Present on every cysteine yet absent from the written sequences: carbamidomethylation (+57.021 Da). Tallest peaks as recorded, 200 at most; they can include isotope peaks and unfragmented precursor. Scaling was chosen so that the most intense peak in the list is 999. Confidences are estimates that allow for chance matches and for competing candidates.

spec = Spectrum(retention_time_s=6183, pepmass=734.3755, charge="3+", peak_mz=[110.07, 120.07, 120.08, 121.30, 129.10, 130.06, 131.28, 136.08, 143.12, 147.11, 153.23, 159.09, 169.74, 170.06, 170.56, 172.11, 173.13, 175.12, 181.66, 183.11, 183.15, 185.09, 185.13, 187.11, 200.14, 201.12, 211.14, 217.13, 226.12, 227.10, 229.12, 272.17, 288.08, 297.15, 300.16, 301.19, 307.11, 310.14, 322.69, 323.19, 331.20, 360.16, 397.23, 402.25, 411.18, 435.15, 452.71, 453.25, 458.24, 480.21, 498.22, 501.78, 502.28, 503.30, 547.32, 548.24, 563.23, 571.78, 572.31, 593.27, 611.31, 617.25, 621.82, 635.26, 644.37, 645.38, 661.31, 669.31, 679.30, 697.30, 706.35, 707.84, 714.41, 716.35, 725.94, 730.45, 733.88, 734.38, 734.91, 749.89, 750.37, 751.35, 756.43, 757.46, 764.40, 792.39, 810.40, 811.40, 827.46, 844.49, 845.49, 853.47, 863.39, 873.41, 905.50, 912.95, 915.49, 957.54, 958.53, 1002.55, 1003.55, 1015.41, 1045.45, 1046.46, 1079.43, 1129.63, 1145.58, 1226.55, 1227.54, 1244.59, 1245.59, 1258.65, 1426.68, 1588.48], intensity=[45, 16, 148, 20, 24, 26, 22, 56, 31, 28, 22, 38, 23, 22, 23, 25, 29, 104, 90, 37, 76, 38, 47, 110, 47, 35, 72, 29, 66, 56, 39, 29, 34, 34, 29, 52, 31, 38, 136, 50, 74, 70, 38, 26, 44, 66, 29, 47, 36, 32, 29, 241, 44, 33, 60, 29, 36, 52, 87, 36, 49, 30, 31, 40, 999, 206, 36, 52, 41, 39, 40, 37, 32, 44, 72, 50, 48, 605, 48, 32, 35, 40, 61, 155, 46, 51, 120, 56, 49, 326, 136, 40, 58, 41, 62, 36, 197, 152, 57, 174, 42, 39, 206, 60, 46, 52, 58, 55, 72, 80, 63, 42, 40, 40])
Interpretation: QAPPDTSLFDGDLSLPSATLR
Probability: 0.90
Modifications: none
Formula: C96H153N25O34
Calculated monoisotopic mass: 2200.1012 Da
Cleavages seen: 7 of 20
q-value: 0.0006
Protein match: Protein PafC (pafC, P9WIL9)
Residues: 219-239
Assigned peaks: 120.08 imm F, 172.11 a2, 175.12 y1, 288.08 int. DGD, 310.14 int. PPD, 322.69 y6(2+), 323.19 y6(2+) M+1, 411.18 int. PPDT, 435.15 int. FDGD, 498.22 int. PPDTS, 547.32 y5, 611.31 int. PPDTSL, 644.37 y6, 645.38 y6 M+1, 679.30 b7-H2O, 734.38 prec(3+), 757.46 y7, 792.39 b8-H2O, 810.40 b8, 811.40 b8 M+1, 827.46 y8-NH3, 844.49 y8, 845.49 y8 M+1, 1129.63 y11

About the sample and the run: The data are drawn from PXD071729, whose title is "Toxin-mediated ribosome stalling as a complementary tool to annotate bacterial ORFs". Species: Mycobacterium tuberculosis H37Rv. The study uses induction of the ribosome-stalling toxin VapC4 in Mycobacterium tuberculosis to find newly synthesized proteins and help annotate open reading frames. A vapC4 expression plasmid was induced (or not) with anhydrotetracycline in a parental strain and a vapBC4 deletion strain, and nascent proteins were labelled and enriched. The digesting enzyme was trypsin. The measurements were made on Orbitrap Eclipse.